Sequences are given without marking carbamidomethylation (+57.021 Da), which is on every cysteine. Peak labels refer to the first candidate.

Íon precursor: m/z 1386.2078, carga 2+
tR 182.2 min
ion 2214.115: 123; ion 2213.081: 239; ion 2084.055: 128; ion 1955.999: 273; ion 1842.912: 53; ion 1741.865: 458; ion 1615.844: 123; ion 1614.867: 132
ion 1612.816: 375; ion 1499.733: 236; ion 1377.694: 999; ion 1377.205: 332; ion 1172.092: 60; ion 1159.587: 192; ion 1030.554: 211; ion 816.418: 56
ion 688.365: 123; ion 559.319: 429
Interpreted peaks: [(559.319, "y5"), (688.365, "y6 +E"), (816.418, "y7 +Q"), (1030.554, "y9 +TL"), (1159.587, "y10 +E"), (1172.092, "y21++"), (1499.733, "b14"), (1612.816, "b15 +L"), (1741.865, "b16 +E"), (1842.912, "b17 +T"), (1955.999, "b18 +L"), (2084.055, "b19 +Q"), (2213.081, "b20 +E"), (1377.205, "prec-H2O++"), (1377.694, "prec-NH3++")]
Best hit: SVLEAENSAEREALLETLQEGQQVK - 90%
Elemental formula: C116H195N33O45 | Monoisotopic mass: 2770.3985 Da | Intensity explained: 92% | Cleavages seen: 8 of 24 | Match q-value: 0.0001 | Stretches of unproven order: S1-E4, A5-L14, G21-K25

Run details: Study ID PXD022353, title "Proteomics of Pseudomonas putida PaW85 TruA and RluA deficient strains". The sample was prepared from Pseudomonas putida KT2440. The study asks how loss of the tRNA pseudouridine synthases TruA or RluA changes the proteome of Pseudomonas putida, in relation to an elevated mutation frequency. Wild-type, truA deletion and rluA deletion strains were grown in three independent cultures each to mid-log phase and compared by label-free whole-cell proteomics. The peptides result from digestion with trypsin. Instrument for these spectra: LTQ Orbitrap XL.